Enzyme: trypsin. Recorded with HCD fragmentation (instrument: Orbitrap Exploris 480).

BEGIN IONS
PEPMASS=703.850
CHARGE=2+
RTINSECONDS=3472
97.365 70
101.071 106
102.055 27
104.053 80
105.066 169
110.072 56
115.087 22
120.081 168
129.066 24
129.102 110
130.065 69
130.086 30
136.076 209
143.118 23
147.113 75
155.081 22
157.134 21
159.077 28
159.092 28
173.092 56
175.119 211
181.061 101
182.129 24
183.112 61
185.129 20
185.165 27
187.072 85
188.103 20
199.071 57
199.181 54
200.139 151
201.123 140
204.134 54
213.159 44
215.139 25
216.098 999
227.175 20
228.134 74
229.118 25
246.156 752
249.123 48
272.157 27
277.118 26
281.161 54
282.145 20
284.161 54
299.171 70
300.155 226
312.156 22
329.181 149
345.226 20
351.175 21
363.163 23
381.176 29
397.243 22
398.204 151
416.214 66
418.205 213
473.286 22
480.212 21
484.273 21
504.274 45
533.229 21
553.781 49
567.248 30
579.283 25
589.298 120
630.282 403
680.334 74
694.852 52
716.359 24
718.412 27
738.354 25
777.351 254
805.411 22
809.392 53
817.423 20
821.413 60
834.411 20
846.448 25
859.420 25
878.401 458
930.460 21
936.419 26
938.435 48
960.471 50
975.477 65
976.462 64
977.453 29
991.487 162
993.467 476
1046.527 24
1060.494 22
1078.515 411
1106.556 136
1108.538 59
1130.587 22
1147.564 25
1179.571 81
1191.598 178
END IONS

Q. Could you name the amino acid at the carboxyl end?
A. Arginine, written R.

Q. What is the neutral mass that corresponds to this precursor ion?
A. From (m/z − 1.00728) × 2 we get 1405.685 Da.

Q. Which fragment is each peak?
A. 101.07 [Q immonium]; 120.08 [F immonium]; 159.08 [internal N(deam)A-CO]; 175.12 [y1]; 183.11 [internal IS-H2O]; 187.07 [internal N(deam)A]; 188.10 [a2]; 199.07 [b2-NH3]; 201.12 [internal IS]; 215.14 [internal LT]; 216.10 [b2]; 246.16 [y2]; 249.12 [internal TF]; 312.16 [b3-NH3]; 329.18 [b3]; 398.20 [b4-H2O]; 416.21 [b4]; 418.21 [y4]; 533.23 [y5]; 630.28 [y6]; 777.35 [y7]; 878.40 [y8]; 991.49 [y9]; 1078.52 [y10]; 1191.60 [y11]

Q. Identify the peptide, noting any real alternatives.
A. SQISLTFPDGN(deam)AR
Conf.: 0.99

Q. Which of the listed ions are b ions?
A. b2, b3 and b4.

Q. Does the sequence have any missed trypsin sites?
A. No missed sites.

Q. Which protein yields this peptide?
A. Threonine--tRNA ligase (thrS, A1B0M2), residues 2 to 14.

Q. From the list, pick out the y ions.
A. y1, y2, y4, y5, y6, y7, y8, y9, y10 and y11.